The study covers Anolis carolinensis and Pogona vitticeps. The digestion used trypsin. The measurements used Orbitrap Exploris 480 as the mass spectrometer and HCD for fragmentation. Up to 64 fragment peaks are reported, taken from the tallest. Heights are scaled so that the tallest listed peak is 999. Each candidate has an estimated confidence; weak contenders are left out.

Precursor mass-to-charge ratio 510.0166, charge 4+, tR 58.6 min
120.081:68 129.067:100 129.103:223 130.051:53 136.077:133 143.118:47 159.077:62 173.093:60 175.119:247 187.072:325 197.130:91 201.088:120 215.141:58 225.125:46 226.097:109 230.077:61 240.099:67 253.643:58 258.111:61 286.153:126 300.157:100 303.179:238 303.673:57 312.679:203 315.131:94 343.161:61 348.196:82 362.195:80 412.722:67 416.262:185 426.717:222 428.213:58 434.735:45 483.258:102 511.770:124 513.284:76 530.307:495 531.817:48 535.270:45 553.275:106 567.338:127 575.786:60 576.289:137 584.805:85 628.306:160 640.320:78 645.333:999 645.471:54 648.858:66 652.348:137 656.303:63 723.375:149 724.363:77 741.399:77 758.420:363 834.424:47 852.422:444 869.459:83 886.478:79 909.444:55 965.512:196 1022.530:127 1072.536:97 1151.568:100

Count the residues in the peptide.
18 residues in total.

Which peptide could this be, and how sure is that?
KHADTVAELGEQIDNLQR, near certain, 99%

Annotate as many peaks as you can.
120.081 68 unassigned
129.067 100 unassigned
129.103 223 unassigned
130.051 53 unassigned
136.077 133 unassigned
143.118 47 unassigned
159.077 62 internal-AD-CO
173.093 60 internal-AE-CO
175.119 247 y1
187.072 325 internal-AD
197.130 91 unassigned
201.088 120 internal-AE
215.141 58 unassigned
225.125 46 unassigned
226.097 109 unassigned
230.077 61 internal-DN
240.099 67 internal-EQ-H2O
253.643 58 unassigned
258.111 61 internal-EQ
286.153 126 y2-NH3
300.157 100 internal-VAE
303.179 238 y2
303.673 57 unassigned
312.679 203 unassigned
315.131 94 internal-GEQ
343.161 61 internal-IDN
348.196 82 unassigned
362.195 80 b7²⁺
412.722 67 unassigned
416.262 185 y3
426.717 222 b8²⁺
428.213 58 internal-LGEQ
434.735 45 y7-H2O²⁺
483.258 102 b9²⁺
511.770 124 b10²⁺
513.284 76 y4-NH3
530.307 495 y4
531.817 48 unassigned
535.270 45 b5-H2O
553.275 106 b5
567.338 127 unassigned
575.786 60 unassigned
576.289 137 b11²⁺
584.805 85 y10-NH3²⁺
628.306 160 y5-NH3
640.320 78 b12²⁺
645.333 999 y5
645.471 54 unassigned
648.858 66 unassigned
652.348 137 b6
656.303 63 unassigned
723.375 149 b7
724.363 77 unassigned
741.399 77 y6-NH3
758.420 363 y6
834.424 47 b8-H2O
852.422 444 b8
869.459 83 y7-NH3
886.478 79 y7
909.444 55 unassigned
965.512 196 b9
1022.530 127 b10
1072.536 97 y9
1151.568 100 b11

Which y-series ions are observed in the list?
y1, y2, y3, y4, y5, y6, y7 and y9.

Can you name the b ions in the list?
b5, b6, b7, b8, b9, b10, b11 and b12.

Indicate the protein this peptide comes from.
Myosin heavy chain, skeletal muscle, adult-like (LOC110075081, A0A6J0T2Z2, Pogona vitticeps), residues 1199 to 1216; the same sequence is also encoded elsewhere (other genes: 1).